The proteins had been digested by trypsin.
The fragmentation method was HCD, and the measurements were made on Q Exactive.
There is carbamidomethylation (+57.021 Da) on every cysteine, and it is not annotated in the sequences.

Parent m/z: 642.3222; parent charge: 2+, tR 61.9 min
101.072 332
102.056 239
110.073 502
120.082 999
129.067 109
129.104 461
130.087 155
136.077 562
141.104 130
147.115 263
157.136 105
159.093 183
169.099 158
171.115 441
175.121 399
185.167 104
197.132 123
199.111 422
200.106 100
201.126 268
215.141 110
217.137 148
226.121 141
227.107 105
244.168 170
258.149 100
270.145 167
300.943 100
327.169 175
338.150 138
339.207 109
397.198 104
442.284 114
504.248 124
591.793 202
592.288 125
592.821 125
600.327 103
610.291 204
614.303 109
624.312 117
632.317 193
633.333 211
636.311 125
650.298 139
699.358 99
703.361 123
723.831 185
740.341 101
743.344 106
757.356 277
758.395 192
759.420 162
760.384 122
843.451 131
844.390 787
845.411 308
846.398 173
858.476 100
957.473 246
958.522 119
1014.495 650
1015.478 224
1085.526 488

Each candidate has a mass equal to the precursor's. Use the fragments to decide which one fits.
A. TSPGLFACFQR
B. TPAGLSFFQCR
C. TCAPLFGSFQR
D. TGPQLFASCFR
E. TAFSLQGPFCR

Candidate B.

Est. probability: 99%
Peaks accounted for: {"Imm-Q": 101.07, "Imm-F": 120.08, "a2": 171.12, "y1": 175.12, "b2": 199.11, "internal PAG": 226.12, "internal GLS": 258.15, "b3": 270.15, "b4": 327.17, "internal PAGL": 339.21, "y10^2+": 591.79, "y4": 610.29, "y5-NH3": 740.34, "y5": 757.36, "y6": 844.39, "y7": 957.47, "y8": 1014.50, "y9": 1085.53}